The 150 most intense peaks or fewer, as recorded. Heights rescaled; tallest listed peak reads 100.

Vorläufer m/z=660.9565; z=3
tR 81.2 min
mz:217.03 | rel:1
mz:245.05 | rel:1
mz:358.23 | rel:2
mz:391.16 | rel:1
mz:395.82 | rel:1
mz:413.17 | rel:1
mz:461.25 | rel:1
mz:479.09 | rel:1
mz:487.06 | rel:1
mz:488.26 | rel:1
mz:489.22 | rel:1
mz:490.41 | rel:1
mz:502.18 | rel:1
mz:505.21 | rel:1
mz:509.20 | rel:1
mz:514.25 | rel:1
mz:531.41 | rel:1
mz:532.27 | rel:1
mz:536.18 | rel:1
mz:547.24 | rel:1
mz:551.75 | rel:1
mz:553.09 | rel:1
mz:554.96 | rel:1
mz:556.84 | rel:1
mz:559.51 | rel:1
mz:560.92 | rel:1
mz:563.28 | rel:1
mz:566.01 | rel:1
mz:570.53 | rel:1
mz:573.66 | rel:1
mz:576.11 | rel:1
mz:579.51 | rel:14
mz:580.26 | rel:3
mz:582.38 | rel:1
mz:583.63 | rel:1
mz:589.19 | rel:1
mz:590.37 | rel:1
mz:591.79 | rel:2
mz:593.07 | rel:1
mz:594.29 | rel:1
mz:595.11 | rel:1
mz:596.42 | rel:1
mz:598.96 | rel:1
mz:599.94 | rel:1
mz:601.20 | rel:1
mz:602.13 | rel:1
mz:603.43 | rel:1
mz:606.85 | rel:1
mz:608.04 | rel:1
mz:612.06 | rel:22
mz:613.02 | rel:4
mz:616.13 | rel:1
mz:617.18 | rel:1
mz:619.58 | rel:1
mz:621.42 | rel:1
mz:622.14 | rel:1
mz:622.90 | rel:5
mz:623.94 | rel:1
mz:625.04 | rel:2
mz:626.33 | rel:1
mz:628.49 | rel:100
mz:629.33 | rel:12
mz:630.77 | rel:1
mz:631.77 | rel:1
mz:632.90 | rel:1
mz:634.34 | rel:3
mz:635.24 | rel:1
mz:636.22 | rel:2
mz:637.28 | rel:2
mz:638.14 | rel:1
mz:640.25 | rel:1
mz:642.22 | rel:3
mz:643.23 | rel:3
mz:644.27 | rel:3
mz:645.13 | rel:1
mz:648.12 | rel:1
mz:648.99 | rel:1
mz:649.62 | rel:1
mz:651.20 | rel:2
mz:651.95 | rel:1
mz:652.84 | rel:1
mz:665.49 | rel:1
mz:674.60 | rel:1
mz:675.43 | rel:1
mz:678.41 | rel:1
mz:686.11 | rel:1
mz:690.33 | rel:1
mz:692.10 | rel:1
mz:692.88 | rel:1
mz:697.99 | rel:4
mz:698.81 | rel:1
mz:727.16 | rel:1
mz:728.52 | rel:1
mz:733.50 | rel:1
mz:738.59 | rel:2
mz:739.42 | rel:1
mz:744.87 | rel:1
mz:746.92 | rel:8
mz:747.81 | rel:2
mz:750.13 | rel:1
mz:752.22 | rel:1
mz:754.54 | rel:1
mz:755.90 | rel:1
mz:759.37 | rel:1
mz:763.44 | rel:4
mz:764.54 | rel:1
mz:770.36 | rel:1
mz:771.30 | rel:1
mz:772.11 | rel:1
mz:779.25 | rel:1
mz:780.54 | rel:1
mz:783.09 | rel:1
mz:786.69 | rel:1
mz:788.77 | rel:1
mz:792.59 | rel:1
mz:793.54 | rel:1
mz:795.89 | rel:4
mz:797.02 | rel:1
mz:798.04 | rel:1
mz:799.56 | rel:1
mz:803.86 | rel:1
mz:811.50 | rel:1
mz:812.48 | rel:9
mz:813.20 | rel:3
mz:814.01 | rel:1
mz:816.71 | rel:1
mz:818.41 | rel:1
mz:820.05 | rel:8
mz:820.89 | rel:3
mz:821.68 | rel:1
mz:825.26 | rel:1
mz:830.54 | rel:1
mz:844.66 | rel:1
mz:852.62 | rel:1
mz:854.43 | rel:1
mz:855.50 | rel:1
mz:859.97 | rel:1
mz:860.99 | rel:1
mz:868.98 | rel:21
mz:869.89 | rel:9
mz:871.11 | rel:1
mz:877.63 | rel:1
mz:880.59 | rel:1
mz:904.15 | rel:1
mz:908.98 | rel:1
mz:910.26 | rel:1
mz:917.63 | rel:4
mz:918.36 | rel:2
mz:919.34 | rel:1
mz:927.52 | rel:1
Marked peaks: y12^2 at 812.48, y14^2 at 917.63, y14^3 at 612.06, y11-98^2 at 697.99, y13-98^2 at 820.05, y14-98^3 or y13^3 at 579.51, y13^2 or b14-98^2 at 868.98, parent-98^3 at 628.49
Peptide candidates:
  FPLMYEENS[+79.9663]RENPFK - 98%
PTMs: phosphorylation on S9 | Precursor mass error: -0.6 ppm | Bond coverage: 2 of 14 | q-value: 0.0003 | From protein: Secretogranin-2 (Scg2, Q03517) | Location: 168-182 | Species: Mus musculus | Observed mass: 1979.848 Da

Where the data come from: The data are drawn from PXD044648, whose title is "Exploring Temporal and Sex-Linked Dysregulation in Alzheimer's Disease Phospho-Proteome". The analysed material came from Mus musculus. Global hippocampal phosphoproteome profiling of the 5XFAD familial Alzheimer's disease mouse model versus wild-type mice across three ages (three, six and nine months) with equal numbers of males and females. These runs belong to the nine-month time point. Experimental condition: material: hippocampus; time: 9 months of age; extract: TiO2-enriched phosphopeptides. The proteins were cleaved with trypsin. Measured on LTQ Orbitrap Elite (CID). The fragment scans are low resolution (about ±0.5 m/z).